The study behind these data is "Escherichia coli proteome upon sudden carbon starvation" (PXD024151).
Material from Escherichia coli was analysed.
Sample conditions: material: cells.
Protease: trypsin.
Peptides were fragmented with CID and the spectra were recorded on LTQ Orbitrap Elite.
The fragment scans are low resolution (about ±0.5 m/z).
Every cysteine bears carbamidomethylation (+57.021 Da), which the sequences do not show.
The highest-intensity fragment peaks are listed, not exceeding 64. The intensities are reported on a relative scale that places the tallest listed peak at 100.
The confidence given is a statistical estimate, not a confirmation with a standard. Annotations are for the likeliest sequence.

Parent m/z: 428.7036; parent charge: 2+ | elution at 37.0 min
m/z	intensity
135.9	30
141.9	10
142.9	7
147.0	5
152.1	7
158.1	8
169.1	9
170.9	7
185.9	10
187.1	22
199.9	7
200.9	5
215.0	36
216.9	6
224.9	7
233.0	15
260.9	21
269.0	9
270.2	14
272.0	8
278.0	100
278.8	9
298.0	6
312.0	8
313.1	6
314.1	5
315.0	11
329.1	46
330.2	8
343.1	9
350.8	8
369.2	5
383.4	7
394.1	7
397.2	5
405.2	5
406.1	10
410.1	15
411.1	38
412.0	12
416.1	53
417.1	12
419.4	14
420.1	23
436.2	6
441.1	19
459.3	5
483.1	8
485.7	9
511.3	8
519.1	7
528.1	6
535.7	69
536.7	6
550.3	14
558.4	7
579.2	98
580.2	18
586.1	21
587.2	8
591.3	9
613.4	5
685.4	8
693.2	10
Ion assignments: 158.1 -> y1-NH3, 260.9 -> b2-NH3, 272.0 -> y2, 278.0 -> b2, 312.0 -> y3-NH3, 329.1 -> y3, 416.1 -> y4, 417.1 -> y4+i, 441.1 -> b3, 528.1 -> b4, 579.2 -> y5, 580.2 -> y5+i, 693.2 -> y6
Ranking:
1. YNYSGPR (firm)
Mods: none | Intensity explained: 41% | From protein: Oxygen-independent coproporphyrinogen III oxidase (hemN, P32131) | Residues: 16-22 | Species: Escherichia coli | Observed mass: 855.393 Da | Order not fixed by the main ion series: P6-R7